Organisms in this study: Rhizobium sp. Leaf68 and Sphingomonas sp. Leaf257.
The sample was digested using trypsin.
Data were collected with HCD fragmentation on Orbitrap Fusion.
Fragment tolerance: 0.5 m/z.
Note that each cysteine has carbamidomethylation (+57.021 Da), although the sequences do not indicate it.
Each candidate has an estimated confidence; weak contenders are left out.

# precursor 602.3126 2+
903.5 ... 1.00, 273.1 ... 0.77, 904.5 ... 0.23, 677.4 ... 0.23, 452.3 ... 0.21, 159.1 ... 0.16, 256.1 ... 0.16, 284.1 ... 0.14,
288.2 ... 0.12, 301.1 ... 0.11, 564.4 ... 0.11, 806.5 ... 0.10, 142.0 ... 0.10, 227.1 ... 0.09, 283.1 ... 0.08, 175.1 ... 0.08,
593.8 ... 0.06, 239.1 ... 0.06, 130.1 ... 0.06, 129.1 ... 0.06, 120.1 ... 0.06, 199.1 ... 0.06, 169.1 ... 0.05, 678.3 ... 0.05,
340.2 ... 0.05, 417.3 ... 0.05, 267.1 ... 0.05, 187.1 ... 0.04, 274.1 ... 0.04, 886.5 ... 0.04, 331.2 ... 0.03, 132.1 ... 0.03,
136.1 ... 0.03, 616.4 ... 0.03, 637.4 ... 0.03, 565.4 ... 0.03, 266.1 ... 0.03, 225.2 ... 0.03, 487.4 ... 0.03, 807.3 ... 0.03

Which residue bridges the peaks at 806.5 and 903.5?
They sit 97.0 apart, and that matches proline (P) (residue mass 97.1).

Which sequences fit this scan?
NWPELFEIR (almost certain)

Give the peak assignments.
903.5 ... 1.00 y7, 273.1 ... 0.77 a2, 904.5 ... 0.23 y7 iso1, 677.4 ... 0.23 y5, 452.3 ... 0.21 y7^2+, 159.1 ... 0.16 imm W, 256.1 ... 0.16 ?, 284.1 ... 0.14 b2-NH3,
288.2 ... 0.12 y2, 301.1 ... 0.11 b2, 564.4 ... 0.11 y4, 806.5 ... 0.10 y6, 142.0 ... 0.10 ?, 227.1 ... 0.09 ?, 283.1 ... 0.08 b2-H2O, 175.1 ... 0.08 y1,
593.8 ... 0.06 ?, 239.1 ... 0.06 ?, 130.1 ... 0.06 ?, 129.1 ... 0.06 ?, 120.1 ... 0.06 imm F, 199.1 ... 0.06 ?, 169.1 ... 0.05 ?, 678.3 ... 0.05 y5 iso1,
340.2 ... 0.05 ?, 417.3 ... 0.05 y3, 267.1 ... 0.05 ?, 187.1 ... 0.04 ?, 274.1 ... 0.04 ?, 886.5 ... 0.04 y7-NH3, 331.2 ... 0.03 ?, 132.1 ... 0.03 ?,
136.1 ... 0.03 ?, 616.4 ... 0.03 ?, 637.4 ... 0.03 ?, 565.4 ... 0.03 y4 iso1, 266.1 ... 0.03 ?, 225.2 ... 0.03 ?, 487.4 ... 0.03 ?, 807.3 ... 0.03 y6 iso1

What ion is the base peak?
The m/z 903.5 peak is y7, meaning the last 7 residues (PELFEIR), charge 1+.

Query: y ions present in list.
y1, y2, y3, y4, y5, y6 and y7.